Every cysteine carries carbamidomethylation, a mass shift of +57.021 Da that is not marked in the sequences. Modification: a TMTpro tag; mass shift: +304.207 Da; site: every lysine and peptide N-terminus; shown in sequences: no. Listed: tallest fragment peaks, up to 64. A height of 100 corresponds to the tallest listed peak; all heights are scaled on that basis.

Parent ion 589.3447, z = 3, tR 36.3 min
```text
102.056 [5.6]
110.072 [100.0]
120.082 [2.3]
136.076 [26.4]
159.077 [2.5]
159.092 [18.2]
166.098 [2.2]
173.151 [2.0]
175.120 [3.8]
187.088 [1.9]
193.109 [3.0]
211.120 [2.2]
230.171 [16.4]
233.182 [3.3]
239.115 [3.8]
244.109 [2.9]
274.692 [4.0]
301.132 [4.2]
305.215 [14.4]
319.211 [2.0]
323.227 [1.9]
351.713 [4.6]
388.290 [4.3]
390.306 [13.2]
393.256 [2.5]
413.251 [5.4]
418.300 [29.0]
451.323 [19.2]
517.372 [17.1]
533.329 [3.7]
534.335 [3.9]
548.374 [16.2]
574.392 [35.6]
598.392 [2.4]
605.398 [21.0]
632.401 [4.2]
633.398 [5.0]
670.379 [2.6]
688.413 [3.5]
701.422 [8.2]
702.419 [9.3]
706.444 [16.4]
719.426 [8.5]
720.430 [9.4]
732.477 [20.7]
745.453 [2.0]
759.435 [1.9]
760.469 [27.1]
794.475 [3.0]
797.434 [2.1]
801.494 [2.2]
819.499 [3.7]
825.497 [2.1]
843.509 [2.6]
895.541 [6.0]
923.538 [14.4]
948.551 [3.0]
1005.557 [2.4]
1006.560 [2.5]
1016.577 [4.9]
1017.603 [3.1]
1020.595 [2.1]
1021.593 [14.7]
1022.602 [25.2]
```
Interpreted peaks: y1 (451.323), y2 (548.374), y2++ (274.692), y3 (605.398), y4 (706.444), y5 (843.509), y6 (1006.560), b1 (418.300), b2 (517.372), b3 (574.392), b4 (760.469), b5 (923.538), y5-H2O (825.497), y5-H2O++ (413.251), a1 (390.306), a4 (732.477), a5 (895.541), int TG (159.077), int HT-CO (211.120), int HT (239.115), int GW (244.109), int YH (301.132), imm(H) (110.072), imm(Y) (136.076), imm(W) (159.092), cleaved tag (305.215)
Plausible peptides:
1. IVGWYHTGPK	0.90
Error: -2.8 ppm; Backbone bonds with an ion: 9 of 9; Protein match: 26S proteasome non-ATPase regulatory subunit 7 (Psmd7, P26516); Residues: 91-100; Residues whose order the peaks leave open: none

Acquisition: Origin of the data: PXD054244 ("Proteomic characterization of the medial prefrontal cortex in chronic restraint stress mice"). Material from Mus musculus was analysed. Sample details: material: medial prefrontal cortex. Protease for the digest: trypsin. The mass spectrometer used for acquisition was Orbitrap Fusion Lumos.